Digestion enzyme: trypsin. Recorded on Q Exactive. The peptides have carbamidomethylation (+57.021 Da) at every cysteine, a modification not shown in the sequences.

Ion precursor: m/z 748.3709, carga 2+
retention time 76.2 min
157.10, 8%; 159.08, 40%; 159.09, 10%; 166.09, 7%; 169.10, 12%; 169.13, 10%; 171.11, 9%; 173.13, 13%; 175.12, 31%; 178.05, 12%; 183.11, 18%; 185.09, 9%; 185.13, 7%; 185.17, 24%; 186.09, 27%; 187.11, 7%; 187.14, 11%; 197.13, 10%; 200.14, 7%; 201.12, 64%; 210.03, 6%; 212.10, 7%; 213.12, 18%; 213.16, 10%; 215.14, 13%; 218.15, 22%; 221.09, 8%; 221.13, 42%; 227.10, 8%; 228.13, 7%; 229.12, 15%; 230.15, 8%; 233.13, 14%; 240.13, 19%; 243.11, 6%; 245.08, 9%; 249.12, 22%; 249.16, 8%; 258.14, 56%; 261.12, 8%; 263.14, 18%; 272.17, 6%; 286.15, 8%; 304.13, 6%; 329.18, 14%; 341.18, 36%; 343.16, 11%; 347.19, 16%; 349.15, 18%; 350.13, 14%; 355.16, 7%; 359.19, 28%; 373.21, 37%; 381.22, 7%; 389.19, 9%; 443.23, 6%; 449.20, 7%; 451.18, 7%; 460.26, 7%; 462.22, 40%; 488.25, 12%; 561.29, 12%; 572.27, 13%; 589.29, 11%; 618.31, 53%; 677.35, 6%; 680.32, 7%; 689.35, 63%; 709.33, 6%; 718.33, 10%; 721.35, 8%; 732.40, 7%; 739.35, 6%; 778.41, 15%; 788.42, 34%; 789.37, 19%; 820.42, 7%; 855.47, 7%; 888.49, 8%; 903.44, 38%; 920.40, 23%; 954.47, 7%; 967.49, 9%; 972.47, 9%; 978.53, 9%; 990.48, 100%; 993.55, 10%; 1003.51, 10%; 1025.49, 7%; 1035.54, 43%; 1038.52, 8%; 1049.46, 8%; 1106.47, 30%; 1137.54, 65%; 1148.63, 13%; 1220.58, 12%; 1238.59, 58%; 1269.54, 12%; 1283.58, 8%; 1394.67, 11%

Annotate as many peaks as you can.
218.15 is y2, 347.19 is y3, 462.22 is y4, 561.29 is y5, 618.31 is y6, 689.35 is y7, 788.42 is y8, 903.44 is y9, 990.48 is y10, 1137.54 is y11, 1238.59 is y12, 1394.67 is y14, 159.08 is b2, 258.14 is b3, 359.19 is b4, 200.14 is y2-H2O, 201.12 is y2-NH3, 329.18 is y3-H2O, 972.47 is y10-H2O, 1220.58 is y12-H2O, 240.13 is b3-H2O, 341.18 is b4-H2O, 488.25 is b5-H2O, 230.15 is a3, 157.10 is internal GV, 171.11 is internal VA, 221.13 is internal TF-CO, 228.13 is internal VAG, 245.08 is internal DE, 249.12 is internal TF, 343.16 is internal DVAG, 350.13 is internal FSD, 449.20 is internal FSDV, 451.18 is internal TFSD

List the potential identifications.
TGVTFSDVAGVDEAK
Est. probability: 0.99

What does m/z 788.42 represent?
Peak m/z 788.42 -> y8: the last 8 residues (VAGVDEAK), charge 1+.

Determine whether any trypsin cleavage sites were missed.
None.

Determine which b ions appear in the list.
b2, b3 and b4.

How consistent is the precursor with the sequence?
The error is +4.7 ppm, given a calculated m/z of 748.3674.